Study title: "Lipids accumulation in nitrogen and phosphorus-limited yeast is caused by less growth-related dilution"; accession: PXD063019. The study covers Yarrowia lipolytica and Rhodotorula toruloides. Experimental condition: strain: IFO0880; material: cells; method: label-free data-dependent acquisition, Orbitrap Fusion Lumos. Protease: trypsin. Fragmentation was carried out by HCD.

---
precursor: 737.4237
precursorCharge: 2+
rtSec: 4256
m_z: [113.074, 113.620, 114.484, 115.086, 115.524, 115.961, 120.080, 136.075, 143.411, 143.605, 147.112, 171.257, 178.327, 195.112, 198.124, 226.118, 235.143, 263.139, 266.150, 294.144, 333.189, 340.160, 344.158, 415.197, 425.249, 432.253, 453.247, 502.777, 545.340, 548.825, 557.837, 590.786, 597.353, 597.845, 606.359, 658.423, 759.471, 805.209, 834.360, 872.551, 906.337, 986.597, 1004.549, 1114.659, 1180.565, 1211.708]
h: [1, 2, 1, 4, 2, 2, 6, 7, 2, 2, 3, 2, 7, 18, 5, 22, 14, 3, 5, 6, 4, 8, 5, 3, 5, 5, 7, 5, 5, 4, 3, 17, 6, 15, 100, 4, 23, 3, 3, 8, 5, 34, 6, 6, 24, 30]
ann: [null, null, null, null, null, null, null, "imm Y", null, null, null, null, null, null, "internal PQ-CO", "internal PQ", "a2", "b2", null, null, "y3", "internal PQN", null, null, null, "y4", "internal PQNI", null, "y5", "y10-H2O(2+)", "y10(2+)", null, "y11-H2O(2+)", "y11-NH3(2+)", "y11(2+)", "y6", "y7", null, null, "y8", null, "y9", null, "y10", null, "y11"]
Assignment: YVPQNITLIVTGR
P(correct): 99%
Mods: none
Chemical formula: C67H112N18O19
Calculated mass: 1472.8351 Da
Precursor error: -1.5 ppm
Bonds covered: 9 of 12
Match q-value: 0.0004
Precursor neutral mass: 1472.833 Da
Order not fixed by the main ion series: Y1-V2, T11-R13